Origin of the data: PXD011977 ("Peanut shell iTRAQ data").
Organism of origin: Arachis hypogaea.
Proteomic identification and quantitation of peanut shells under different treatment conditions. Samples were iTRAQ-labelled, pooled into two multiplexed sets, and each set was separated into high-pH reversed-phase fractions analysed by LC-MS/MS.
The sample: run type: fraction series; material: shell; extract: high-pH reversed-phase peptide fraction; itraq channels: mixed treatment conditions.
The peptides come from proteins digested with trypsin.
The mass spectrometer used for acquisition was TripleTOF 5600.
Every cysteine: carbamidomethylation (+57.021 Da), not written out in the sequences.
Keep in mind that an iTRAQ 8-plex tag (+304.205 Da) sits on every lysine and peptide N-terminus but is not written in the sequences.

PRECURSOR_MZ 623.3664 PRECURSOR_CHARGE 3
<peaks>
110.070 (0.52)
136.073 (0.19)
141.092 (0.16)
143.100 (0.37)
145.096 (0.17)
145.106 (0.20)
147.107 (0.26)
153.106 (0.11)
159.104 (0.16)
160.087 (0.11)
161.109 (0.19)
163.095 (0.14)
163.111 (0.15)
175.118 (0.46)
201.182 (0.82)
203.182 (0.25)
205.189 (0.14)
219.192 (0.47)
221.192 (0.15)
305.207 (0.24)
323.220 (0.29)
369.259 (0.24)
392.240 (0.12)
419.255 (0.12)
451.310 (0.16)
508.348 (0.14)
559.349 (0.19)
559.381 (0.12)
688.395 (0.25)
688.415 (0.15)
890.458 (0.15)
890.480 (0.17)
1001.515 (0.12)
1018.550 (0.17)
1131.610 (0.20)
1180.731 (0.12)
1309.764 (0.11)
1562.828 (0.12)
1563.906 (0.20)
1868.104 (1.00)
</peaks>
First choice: KLQSDELATVR, probability 99%
Formula: C67[13C]14H142N22[15N]2O25; Intensity explained: 29%; Backbone bonds with an ion: 5 of 10; Precursor neutral mass: 1867.077 Da; Order not shown by the fragments: L2-Q3, S4-D5, L7-V10
Ions assigned:
- precursor, 1868.104
- y1, 175.118
- y6, 688.395
- b1^2, 369.259
- y10, 1131.610
- y5, 559.349
- y8, 890.458
- b5, 1180.731
- b6, 1309.764